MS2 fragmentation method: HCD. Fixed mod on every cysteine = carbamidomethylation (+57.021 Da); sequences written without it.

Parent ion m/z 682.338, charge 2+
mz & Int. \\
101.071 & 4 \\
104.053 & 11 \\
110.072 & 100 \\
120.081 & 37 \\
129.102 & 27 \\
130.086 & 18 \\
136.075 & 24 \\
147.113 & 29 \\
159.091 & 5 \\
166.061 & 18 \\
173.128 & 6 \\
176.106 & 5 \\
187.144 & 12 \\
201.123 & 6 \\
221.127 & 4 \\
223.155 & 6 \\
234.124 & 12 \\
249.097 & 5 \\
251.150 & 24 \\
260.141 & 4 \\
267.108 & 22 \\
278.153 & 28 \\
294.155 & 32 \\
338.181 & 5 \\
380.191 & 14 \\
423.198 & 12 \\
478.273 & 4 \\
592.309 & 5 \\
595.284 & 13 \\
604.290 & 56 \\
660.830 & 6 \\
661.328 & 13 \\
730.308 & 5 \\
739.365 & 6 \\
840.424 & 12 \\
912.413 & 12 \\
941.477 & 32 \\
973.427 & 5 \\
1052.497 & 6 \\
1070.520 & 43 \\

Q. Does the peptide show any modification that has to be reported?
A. Yep: carbamylation on the N-terminus.

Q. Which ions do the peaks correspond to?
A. 110.072 imm H, 604.290 y(10)²⁺, 1070.520 y(9), 120.081 imm F, 294.155 b(2), 941.477 y(8), 147.113 y(1), 278.153 y(2), 129.102 a(1), 267.108 int(HE), 130.086 y(1)-NH3, 595.284 y(10)-H2O²⁺, 840.424 y(7), 423.198 b(3), 104.053 imm M, 1052.497 y(9)-H2O, 173.128 int(SI-CO), 201.123 int(SI), 973.427 b(8), 249.097 int(HE-H2O), 592.309 y(5), 260.141 y(2)-H2O, 478.273 y(4)

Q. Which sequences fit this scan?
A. (+43.01)-IHETTFNSIMK (confidence 99%)

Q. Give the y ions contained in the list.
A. y1, y2, y4, y5, y7, y8, y9 and y10.

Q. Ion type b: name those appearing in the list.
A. b2, b3 and b8.

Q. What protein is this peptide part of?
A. Actin, cytoplasmic 2 (ACTG1, P63261), residues 274 to 284; number of other genes with the same peptide: 6.